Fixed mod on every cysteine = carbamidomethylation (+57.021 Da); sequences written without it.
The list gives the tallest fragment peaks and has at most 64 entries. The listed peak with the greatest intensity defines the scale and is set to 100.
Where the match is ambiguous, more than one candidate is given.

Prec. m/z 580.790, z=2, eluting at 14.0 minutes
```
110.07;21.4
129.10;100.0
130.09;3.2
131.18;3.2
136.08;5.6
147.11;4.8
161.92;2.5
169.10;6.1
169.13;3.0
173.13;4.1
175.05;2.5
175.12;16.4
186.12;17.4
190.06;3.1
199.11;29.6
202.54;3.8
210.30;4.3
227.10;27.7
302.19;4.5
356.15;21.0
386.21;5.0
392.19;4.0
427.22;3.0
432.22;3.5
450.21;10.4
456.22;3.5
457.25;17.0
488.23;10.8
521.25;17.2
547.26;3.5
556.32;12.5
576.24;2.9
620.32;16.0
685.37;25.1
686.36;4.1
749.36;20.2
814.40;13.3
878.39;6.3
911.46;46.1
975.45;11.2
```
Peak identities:
y1 +R 175.12
y4 +GM[Oxidation]A 450.21
y5 +A 521.25
y6 +V 620.32
y7 +E 749.36
y8 +E 878.39
y9 +P 975.45
y9(2+) 488.23
b2 +GK 186.12
y4-CH4SO 386.21
y5-CH4SO 457.25
y6-CH4SO 556.32
y7-CH4SO 685.37
y8-CH4SO 814.40
y9-CH4SO 911.46
b2-NH3 169.10
internal PEE 356.15
Best match: GKPEEVAGM[Oxidation]AR - 0.99
Protein: 3-oxoacyl-[acyl-carrier-protein] reductase (FABG, B7G1R8)
Species: Phaeodactylum tricornutum
Precursor neutral mass: 1159.565 Da
Specificity: one end was not made by the enzyme
Residues the ladder does not order: G1-K2, G8-A10

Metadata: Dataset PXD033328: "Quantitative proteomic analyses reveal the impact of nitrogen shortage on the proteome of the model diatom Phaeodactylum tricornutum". Sample origin: Phaeodactylum tricornutum. 20 µg protein stacked in NuPAGE gel, in-gel trypsin digestion, tip-based strong cation exchange into 4 fractions, C18 desalting; nanoLC (Reprosil C18, 140 min gradient) on Q Exactive HF, data-dependent MS/MS. Digest: trypsin. Precursors were fragmented using HCD; instrument: Q Exactive HF.